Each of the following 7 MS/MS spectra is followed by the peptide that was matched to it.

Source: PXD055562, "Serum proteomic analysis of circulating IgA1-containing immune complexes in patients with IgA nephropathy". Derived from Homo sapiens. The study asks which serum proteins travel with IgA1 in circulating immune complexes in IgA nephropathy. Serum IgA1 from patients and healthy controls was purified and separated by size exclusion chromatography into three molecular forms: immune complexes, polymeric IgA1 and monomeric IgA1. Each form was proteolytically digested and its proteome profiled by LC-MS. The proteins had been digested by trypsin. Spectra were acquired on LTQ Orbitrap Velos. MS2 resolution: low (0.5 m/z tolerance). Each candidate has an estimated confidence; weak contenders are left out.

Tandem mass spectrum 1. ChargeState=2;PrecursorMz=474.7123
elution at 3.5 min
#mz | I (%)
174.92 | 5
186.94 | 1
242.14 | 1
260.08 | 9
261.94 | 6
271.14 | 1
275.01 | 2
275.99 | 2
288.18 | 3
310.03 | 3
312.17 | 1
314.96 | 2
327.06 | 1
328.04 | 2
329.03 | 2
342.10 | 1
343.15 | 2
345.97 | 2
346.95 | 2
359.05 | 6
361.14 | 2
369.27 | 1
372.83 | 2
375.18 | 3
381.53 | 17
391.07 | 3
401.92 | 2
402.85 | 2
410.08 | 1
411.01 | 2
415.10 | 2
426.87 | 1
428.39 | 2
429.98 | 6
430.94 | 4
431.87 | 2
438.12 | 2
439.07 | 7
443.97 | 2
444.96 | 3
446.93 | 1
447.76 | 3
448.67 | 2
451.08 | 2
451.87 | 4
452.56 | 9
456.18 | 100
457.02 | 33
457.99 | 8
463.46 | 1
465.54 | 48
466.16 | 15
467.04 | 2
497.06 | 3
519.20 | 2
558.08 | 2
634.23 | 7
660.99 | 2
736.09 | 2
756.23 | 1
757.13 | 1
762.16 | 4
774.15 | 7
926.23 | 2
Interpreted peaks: 174.92 -> y1 +R, 288.18 -> y2 +I, 391.07 -> y3 +C, 519.20 -> y4 +Q, 260.08 -> y4^2+, 634.23 -> y5 +D, 762.16 -> y6 +Q, 381.53 -> y6^2+, 439.07 -> y7^2+ +D, 314.96 -> b3 +ADQ, 429.98 -> b4 +D, 774.15 -> b7 +QCI, 465.54 -> p-18^2+
Call: ADQDQCIR - fairly high, 90%
Modifications: none
Bonds covered: 7 of 7
Taxon: Homo sapiens

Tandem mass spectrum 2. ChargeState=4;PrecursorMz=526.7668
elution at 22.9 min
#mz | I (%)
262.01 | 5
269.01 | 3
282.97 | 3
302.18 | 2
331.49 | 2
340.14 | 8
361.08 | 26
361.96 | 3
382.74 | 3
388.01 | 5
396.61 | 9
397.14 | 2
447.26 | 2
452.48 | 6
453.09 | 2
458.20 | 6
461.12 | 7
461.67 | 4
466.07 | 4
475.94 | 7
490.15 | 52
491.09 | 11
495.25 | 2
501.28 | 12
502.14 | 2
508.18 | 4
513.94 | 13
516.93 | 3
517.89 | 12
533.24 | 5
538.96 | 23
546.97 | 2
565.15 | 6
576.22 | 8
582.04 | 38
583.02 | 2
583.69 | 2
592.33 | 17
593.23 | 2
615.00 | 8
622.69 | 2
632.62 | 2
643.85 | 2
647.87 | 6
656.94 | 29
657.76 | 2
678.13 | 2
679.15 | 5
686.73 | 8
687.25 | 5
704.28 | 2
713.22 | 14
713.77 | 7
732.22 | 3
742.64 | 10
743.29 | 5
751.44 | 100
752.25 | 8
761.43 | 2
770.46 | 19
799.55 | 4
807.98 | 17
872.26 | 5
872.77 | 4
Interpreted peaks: 262.01 -> y2 +SR, 361.08 -> y3 +V, 490.15 -> y4 +E, 592.33 -> y10^2+, 656.94 -> y11^2+ +E, 713.22 -> y12^2+ +L, 770.46 -> y13^2+ +N, 513.94 -> y13^3+, 466.07 -> b4, 340.14 -> b6^2+ +VN, 396.61 -> b7^2+ +L, 686.73 -> b12^2+, 751.44 -> b13^2+ +E, 501.28 -> b13^3+, 807.98 -> b14^2+ +I, 538.96 -> b14^3+, 582.04 -> b15^3+ +E, 742.64 -> b13-18^2+, 361.96 -> y3 isotope, 491.09 -> y4 isotope
Call: AHQEVNLESHVQEIEVSR - high, 99%
Modifications: none
Bonds covered: 10 of 17
Taxon: Homo sapiens

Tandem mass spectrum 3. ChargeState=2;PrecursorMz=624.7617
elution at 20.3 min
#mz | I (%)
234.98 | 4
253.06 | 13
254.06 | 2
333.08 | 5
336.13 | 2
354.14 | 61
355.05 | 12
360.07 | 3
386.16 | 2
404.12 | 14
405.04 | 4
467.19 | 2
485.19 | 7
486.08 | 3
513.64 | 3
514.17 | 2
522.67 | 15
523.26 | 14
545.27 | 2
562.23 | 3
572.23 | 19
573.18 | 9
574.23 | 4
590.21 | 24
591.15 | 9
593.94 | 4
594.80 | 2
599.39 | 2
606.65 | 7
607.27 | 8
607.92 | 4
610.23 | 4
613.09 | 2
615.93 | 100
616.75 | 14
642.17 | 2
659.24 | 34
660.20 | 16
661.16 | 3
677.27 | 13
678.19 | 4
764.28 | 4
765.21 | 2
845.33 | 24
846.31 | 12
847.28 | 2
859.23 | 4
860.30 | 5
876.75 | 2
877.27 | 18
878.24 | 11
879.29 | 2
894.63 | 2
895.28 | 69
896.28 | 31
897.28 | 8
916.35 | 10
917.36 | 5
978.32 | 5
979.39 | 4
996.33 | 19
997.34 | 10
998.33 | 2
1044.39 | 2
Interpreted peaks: 253.06 -> y2 +PH, 354.14 -> y3 +T, 485.19 -> y4 +M, 572.23 -> y5 +S, 659.24 -> y6 +S, 845.33 -> y7 +W, 916.35 -> y8 +A, 522.67 -> y9^2+ +Q, 333.08 -> b3 +TCQ, 404.12 -> b4 +A, 590.21 -> b5 +W, 677.27 -> b6 +S, 764.28 -> b7 +S, 895.28 -> b8 +M, 996.33 -> b9 +T, 234.98 -> y2-18, 336.13 -> y3-18, 467.19 -> y4-18, 386.16 -> b4-18, 877.27 -> b8-18, 978.32 -> b9-18, 562.23 -> a5, 615.93 -> p-18^2+, 355.05 -> y3 isotope, 405.04 -> b4 isotope, 486.08 -> y4 isotope, 591.15 -> b5 isotope, 678.19 -> b6 isotope, 765.21 -> b7 isotope, 846.31 -> y7 isotope, 896.28 -> b8 isotope, 917.36 -> y8 isotope, 997.34 -> b9 isotope
Call: TCQAWSSMTPH - high, 99%
Modifications: none
Bonds covered: 8 of 10

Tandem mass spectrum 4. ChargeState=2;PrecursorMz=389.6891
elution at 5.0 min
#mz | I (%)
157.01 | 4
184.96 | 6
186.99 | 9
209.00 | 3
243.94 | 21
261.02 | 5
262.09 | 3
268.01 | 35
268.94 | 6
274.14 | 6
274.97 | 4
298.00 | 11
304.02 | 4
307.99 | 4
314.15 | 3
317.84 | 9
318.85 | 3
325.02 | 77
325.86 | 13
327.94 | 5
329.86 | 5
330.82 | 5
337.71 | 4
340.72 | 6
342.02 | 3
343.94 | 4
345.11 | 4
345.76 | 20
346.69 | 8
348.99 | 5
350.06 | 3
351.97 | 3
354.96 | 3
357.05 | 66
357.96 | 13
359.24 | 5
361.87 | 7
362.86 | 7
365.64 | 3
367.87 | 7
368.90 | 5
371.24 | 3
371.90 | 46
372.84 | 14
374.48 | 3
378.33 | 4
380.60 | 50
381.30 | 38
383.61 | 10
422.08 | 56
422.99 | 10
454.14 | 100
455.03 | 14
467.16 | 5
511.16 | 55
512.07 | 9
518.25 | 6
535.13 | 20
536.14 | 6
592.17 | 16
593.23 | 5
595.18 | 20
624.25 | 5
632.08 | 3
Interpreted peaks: 262.09 -> y2 +SR, 422.08 -> y4 +GC, 535.13 -> y5 +I, 268.01 -> y5^2+, 592.17 -> y6 +G, 243.94 -> b2 +WG, 357.05 -> b3 +I, 157.01 -> y1-18, 380.60 -> p-18^2+, 357.96 -> b3 isotope, 422.99 -> y4 isotope, 536.14 -> y5 isotope, 593.23 -> y6 isotope
Call: WGIGCSR - fairly high, 95%
Modifications: none
Bonds covered: 4 of 6
Taxon: Homo sapiens

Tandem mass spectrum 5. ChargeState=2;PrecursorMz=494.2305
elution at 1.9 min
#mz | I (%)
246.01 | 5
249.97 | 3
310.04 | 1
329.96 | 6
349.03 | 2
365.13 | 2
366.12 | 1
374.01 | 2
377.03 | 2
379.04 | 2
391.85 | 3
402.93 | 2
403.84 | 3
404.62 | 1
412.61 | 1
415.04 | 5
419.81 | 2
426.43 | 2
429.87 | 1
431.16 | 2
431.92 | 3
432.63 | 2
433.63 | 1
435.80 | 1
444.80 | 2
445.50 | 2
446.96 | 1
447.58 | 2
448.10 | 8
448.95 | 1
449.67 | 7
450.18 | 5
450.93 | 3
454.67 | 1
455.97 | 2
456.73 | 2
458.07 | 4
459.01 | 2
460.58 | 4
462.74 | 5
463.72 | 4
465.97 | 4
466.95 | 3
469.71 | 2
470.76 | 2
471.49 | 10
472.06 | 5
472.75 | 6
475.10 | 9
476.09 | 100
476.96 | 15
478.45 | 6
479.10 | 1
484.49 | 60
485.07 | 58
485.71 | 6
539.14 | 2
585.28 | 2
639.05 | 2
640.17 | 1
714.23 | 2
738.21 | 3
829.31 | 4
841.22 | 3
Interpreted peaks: 249.97 -> y2 +CK, 448.10 -> y4 +VV, 585.28 -> y5 +H, 829.31 -> y7 +DE, 639.05 -> b6, 738.21 -> b7 +V, 841.22 -> b8 +C, 246.01 -> a3, 485.07 -> p-18^2+, 448.95 -> y4 isotope
Call: GTDEHVVCK - fairly high, 85%
Modifications: none
Bonds covered: 6 of 8
Taxon: Homo sapiens

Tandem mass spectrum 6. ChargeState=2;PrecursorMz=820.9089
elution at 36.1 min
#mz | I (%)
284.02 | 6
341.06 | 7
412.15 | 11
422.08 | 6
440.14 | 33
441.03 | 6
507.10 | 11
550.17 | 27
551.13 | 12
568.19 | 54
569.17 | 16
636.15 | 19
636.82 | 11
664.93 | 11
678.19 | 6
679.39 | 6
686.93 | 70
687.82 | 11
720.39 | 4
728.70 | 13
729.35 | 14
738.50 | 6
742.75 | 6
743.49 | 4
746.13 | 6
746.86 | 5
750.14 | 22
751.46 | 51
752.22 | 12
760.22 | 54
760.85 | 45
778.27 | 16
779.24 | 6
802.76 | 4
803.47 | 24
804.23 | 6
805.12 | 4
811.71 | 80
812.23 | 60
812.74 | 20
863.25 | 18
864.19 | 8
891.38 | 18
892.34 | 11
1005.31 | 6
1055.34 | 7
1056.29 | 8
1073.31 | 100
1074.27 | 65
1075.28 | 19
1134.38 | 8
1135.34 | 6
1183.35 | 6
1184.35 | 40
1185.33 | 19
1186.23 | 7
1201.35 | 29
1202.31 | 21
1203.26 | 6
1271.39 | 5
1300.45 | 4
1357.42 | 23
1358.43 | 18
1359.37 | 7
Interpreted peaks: 507.10 -> y4, 636.15 -> y5 +E, 750.14 -> y6 +N, 863.25 -> y7 +L, 1073.31 -> y9 +PI, 1201.35 -> y10 +Q, 1300.45 -> y11 +V, 1357.42 -> y12 +G, 679.39 -> y12^2+, 728.70 -> y13^2+ +V, 284.02 -> b3 +SPV, 341.06 -> b4 +G, 440.14 -> b5 +V, 568.19 -> b6 +Q, 778.27 -> b8 +PI, 891.38 -> b9 +L, 1005.31 -> b10 +N, 1134.38 -> b11 +E, 1271.39 -> b12 +H, 686.93 -> b13^2+ +T, 1055.34 -> y9-18, 1056.29 -> y9-17, 1183.35 -> y10-18, 422.08 -> b5-18, 550.17 -> b6-18, 412.15 -> a5, 760.22 -> b14^2+ or b8-18, 811.71 -> p-18^2+, 441.03 -> b5 isotope, 569.17 -> b6 isotope, 779.24 -> b8 isotope, 864.19 -> y7 isotope, 892.34 -> b9 isotope, 1074.27 -> y9 isotope, 1135.34 -> b11 isotope, 1202.31 -> y10 isotope, 1358.43 -> y12 isotope
Call: SPVGVQPILNEHTFC - high, 99%
Modifications: none
Bonds covered: 11 of 14

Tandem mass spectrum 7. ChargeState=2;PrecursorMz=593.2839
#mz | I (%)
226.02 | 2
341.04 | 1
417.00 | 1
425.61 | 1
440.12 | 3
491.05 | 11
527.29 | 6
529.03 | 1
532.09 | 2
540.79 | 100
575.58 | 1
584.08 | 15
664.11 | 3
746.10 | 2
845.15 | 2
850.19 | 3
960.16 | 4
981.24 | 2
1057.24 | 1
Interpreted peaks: 746.10 -> y7, 845.15 -> y8 +V, 960.16 -> y9 +D, 1057.24 -> y10 +P, 226.02 -> b2 +KP, 341.04 -> b3 +D, 440.12 -> b4 +V, 664.11 -> b6 +SH, 850.19 -> b8 +GE, 981.24 -> b9 +M, 491.05 -> b9^2+, 540.79 -> b10^2+ +V, 584.08 -> p-18^2+
Call: KPDVSHGEMVS - high, 99%
Modifications: none
Bonds covered: 8 of 10
Taxon: Homo sapiens